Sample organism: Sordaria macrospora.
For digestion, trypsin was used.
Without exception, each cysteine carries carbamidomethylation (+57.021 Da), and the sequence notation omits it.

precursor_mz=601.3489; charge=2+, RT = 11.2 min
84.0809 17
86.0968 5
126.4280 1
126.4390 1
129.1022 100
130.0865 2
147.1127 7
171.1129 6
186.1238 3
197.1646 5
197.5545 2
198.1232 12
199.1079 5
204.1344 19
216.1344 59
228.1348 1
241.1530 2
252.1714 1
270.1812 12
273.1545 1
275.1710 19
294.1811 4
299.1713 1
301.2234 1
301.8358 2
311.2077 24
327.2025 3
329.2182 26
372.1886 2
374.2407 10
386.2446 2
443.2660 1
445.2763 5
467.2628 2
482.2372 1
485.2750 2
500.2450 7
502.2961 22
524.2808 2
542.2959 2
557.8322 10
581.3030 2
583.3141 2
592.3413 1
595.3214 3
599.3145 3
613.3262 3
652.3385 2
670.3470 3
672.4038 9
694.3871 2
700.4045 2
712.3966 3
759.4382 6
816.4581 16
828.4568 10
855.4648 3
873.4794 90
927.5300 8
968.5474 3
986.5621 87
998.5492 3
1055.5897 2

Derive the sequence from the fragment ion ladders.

The neutral mass calculated from the precursor m/z 601.3489 and charge 2+ is 1200.683 Da.

Start at 19.018 (water plus a proton) and follow the y series from the C-terminus:
y1 147.1127: +128.0949 = K
y2 204.1344: +57.0217 = G
y3 275.1710: +71.0366 = A
y4 374.2407: +99.0697 = V
y5 445.2763: +71.0356 = A
y6 502.2961: +57.0198 = G
y8 672.4038: +170.1077 = a gap (could be A + V, or G + L/I, in either order)
y9 759.4382: +87.0344 = S
y10 816.4581: +57.0199 = G
y11 873.4794: +57.0213 = G
y12 986.5621: +113.0827 = L/I
From the final y ion to the whole peptide (MH+): 215.13 = a gap (could be K + S, in either order)

Reading from the N-terminal end, the b series starts at a proton (1.007):
b2 216.1344: +215.1271 = a gap (could be K + S, in either order)
b3 329.2182: +113.0838 = L/I
b4 386.2446: +57.0264 = G
b5 443.2660: +57.0214 = G
b? 700.4045: +257.1385 = a gap (could be E + K, or R + T, in either order)
b? 828.4568: +128.0523 = a gap (could be Q, or A + G, in either order)
b? 927.5300: +99.0732 = V
b? 1055.5897: +128.0597 = a gap (could be Q, or A + G, in either order)
Going from the last b ion to the whole peptide (MH+ minus water): 128.09 = K

What the steps support is (215.1271 Da)LGGS(170.1077 Da)GAVAGK; they leave the rest open. I and L are not distinguished.

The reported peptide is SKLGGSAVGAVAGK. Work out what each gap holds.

Gap 215.1271 -> SK (215.127)
Gap 170.1077 -> AV (170.106)
Total: 1200.683 Da calculated, 1200.683 Da from the precursor.

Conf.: 0.99
Fragment ions:
147.11: y1
204.13: y2
275.17: y3
374.24: y4
445.28: y5
502.30: y6
672.40: y8
759.44: y9
816.46: y10
873.48: y11
986.56: y12
557.83: y13++
216.13: b2
329.22: b3
386.24: b4
443.27: b5
700.40: b8
828.46: b10
927.53: b11
1055.59: b13
129.10: y1-H2O
130.09: y1-NH3
186.12: y2-H2O
485.28: y6-NH3
855.46: y11-H2O
968.55: y12-H2O
198.12: b2-H2O
199.11: b2-NH3
311.21: b3-H2O
583.31: b7-H2O
301.22: a3
592.34: p-H2O++
171.11: internal-LG
228.13: internal-LGG
299.17: internal-AVGA
327.20: internal-VGAV
84.08: imm. K-NH3
86.10: imm. L/I